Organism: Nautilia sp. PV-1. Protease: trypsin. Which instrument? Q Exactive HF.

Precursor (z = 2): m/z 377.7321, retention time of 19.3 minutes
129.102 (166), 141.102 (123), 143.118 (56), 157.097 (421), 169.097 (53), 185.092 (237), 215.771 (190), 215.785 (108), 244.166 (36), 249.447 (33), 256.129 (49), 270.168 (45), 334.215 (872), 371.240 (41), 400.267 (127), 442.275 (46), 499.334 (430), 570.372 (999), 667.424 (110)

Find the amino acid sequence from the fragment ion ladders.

The precursor m/z of 377.7321 at charge 2+ translates to a neutral mass of 753.450 Da.

y ladder as read from the C-terminus, with water plus a proton (19.018) as the base:
y2 244.166: +225.148 = a gap that may be K + P (this step gives no order)
y3 400.267: +156.101 = R
y4 499.334: +99.067 = V
y5 570.372: +71.038 = A
y6 667.424: +97.052 = P
End of the y ladder to MH+: 87.03 = S

b series, reading in from the N-terminus, initial value a proton (1.007):
b2 185.092: +184.085 = a gap that may be P + S (this step gives no order)
b3 256.129: +71.037 = A

Together the steps give SPAVR[gap 225.148], with each open stretch written as its mass.

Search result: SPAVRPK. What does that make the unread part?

PK weighs 225.148, for the gap of 225.148.
The peptide's calculated mass is 753.450 Da.

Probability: 99%
Peak annotations: {"129.10": "y1-H2O", "141.10": "PA-CO internal", "157.10": "a2", "169.10": "PA internal", "185.09": "b2", "244.17": "y2", "256.13": "b3", "334.22": "y6²⁺", "400.27": "y3", "499.33": "y4", "570.37": "y5", "667.42": "y6"}